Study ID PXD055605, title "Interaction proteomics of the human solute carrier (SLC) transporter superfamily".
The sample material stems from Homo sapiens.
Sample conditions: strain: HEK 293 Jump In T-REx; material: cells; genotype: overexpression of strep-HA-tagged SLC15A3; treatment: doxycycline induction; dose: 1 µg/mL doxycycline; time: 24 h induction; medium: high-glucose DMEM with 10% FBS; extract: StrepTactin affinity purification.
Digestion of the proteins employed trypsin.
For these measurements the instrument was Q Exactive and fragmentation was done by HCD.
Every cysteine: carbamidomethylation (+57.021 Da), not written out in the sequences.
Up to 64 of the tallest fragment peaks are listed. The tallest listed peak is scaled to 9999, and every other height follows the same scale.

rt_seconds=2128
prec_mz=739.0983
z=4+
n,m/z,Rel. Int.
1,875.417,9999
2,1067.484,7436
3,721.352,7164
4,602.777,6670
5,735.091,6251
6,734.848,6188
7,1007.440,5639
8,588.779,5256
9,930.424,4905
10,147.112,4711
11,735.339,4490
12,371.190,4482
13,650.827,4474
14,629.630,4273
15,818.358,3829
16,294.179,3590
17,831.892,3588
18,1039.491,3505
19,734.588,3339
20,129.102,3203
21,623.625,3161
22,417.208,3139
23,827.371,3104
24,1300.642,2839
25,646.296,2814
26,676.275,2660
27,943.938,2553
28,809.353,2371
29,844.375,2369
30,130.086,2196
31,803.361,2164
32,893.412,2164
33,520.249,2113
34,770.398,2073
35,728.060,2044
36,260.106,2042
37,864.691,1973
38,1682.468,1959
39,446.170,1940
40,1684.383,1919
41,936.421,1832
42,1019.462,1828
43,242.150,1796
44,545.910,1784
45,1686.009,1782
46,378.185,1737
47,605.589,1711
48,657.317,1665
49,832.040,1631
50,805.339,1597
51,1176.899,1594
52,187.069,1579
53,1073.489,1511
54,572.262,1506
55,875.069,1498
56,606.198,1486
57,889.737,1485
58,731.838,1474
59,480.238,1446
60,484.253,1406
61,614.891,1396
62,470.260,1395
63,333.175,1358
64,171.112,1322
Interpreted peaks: 129.102 = y1-H2O | 130.086 = y1-NH3 | 147.112 = y1 | 187.069 = int. AD | 333.175 = y3 | 371.190 = int. LAAD | 417.208 = y7++ | 602.777 = b9++ | 629.630 = y18+++ | 646.296 = b10++ | 650.827 = y12++ | 657.317 = b5 | 734.588 = precursor-H2O++++ | 734.848 = precursor-NH3++++ | 770.398 = b6 | 818.358 = b14-H2O++ | 827.371 = b14++ | 831.892 = y16++ | 875.417 = y17++ | 893.412 = b24+++ | 930.424 = b7 | 936.421 = b25+++ | 943.938 = y18++ | 1019.462 = y9 | 1039.491 = a8 | 1067.484 = b8 | 1073.489 = y10-NH3 | 1300.642 = y12
Top hit: IREEELCHHSSSSTPLAADRESQGEK
Match confidence: fairly high
Other possibilities: nothing close
Mods: only the fixed ones | Matched intensity: 54% | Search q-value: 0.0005 | Neutral mass: 2952.364 Da | Order taken from the database: I1-E5, S11-T14, P15-A17, A18-D19, R20-Q23